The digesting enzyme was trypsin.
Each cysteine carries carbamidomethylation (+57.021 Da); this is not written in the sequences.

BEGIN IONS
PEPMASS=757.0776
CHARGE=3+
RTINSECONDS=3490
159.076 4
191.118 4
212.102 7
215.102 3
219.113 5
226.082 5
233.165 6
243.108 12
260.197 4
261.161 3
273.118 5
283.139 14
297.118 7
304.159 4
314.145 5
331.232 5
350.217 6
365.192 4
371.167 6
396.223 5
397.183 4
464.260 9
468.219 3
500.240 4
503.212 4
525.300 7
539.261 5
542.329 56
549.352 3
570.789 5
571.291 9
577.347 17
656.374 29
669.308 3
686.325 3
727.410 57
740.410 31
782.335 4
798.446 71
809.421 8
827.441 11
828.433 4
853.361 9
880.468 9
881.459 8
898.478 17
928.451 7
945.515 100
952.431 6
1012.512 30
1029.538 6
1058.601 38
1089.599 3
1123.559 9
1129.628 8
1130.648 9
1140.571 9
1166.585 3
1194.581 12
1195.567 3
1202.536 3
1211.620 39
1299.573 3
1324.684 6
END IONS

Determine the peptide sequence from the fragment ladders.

Precursor (3+) at m/z 757.0776: neutral mass 2268.211 Da.

The y series goes from the C-terminus, and its starting value is water plus a proton (19.018):
y2 260.197: +241.179 = tentatively K + L/I, order unknown
y3 331.232: +71.035 = A
y5 542.329: +211.097 = tentatively N + P, order unknown
y6 656.374: +114.045 = N
y7 727.410: +71.036 = A
y8 798.446: +71.036 = A
y9 945.515: +147.069 = F
y10 1058.601: +113.086 = L/I
y11 1129.628: +71.027 = A
Between the last y ion and the whole peptide (MH+): 1139.59 = a stretch that the mass alone does not identify

b series | from N-terminus | start H+ (1.007):
b(n) 350.217: +349.210 = a stretch that the mass alone does not identify
b(n) 464.260: +114.043 = N
b(n) 577.347: +113.087 = L/I
b(n) 740.410: +163.063 = Y
b(n) 827.441: +87.031 = S
b(n) 898.478: +71.037 = A
b(n) 1012.512: +114.034 = N
b(n) 1140.571: +128.059 = Q
b(n) 1211.620: +71.049 = A
b(n) 1324.684: +113.064 = L/I

So far the sequence reads [349.210 Da]NLYSANQALFAAN[211.097 Da]A[241.179 Da], with masses in place of the unread parts. I and L are not distinguished.

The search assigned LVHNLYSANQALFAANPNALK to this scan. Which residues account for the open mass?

LVH accounts for the 349.210 gap (calc. 349.211).
PN accounts for the 211.097 gap (calc. 211.096).
LK accounts for the 241.179 gap (calc. 241.179).
Its calculated mass is 2268.202 Da, and the precursor gives 2268.211.

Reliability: 99%
Peak annotations: 945.515 (y9), 798.446 (y8), 727.410 (y7), 542.329 (y5), 1211.620 (b11), 1058.601 (y10), 740.410 (b6), 1012.512 (b9), 656.374 (y6), 898.478 (b8), 577.347 (b5), 283.139 (int. ANP), 243.108 (int. NQ), 1194.581 (b11-NH3), 827.441 (b7), 1123.559 (b10-NH3), 880.468 (b8-H2O), 1140.571 (b10), 464.260 (b4), 809.421 (b7-H2O), 1129.628 (y11), 881.459 (b8-NH3), 212.102 (int. NP), 525.300 (y5-NH3), 350.217 (b3), 233.165 (int. LF-CO), 1324.684 (b12), 396.223 (int. PNAL), 219.113 (int. FA), 570.789 (b10^2), 314.145 (int. ANQ), 273.118 (int. SAN), 331.232 (y3), 397.183 (int. ANPN), 191.118 (int. FA-CO), 159.076 (int. SA), 260.197 (y2), 365.192 (int. HNL), 549.352 (a5), 261.161 (int. LF)